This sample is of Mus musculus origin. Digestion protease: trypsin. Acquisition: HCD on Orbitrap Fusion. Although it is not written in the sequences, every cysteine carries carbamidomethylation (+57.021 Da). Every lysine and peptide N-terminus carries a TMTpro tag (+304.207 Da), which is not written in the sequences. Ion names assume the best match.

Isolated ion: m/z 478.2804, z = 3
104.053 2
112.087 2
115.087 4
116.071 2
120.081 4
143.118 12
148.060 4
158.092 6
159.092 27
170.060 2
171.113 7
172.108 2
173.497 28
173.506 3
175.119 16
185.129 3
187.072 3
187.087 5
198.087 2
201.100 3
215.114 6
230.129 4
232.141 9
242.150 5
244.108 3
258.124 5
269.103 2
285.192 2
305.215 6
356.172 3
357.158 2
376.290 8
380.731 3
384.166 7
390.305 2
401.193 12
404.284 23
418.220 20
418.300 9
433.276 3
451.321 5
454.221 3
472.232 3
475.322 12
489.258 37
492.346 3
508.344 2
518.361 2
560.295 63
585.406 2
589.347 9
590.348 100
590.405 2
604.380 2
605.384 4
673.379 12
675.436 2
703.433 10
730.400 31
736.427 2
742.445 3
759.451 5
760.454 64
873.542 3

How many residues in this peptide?
Residues: 11.

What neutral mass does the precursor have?
1431.819 Da, from (m/z − 1.00728) × 3.

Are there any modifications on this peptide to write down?
No reportable modification.

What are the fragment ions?
175.119	y1
232.141	y2
418.220	y3
489.258	y4
560.295	y5
673.379	y6
730.400	y7
404.284	b1
475.322	b2
590.348	b3
703.433	b4
760.454	b5
873.542	b6
158.092	y1-17
215.114	y2-17
401.193	y3-17
201.100	y3-17^2
472.232	y4-17
742.445	b5-18
376.290	a1
675.436	a4
143.118	int. IG-28
171.113	int. IG
185.129	int. LA
187.072	int. AD
230.129	int. AW-28
242.150	int. GLA
244.108	int. WG
258.124	int. AW
112.087	Imm-R-17
159.092	Imm-W
305.215	whole tag

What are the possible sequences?
VADIGLAAWGR (very high, 99%)

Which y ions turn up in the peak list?
y1, y2, y3, y4, y5, y6 and y7.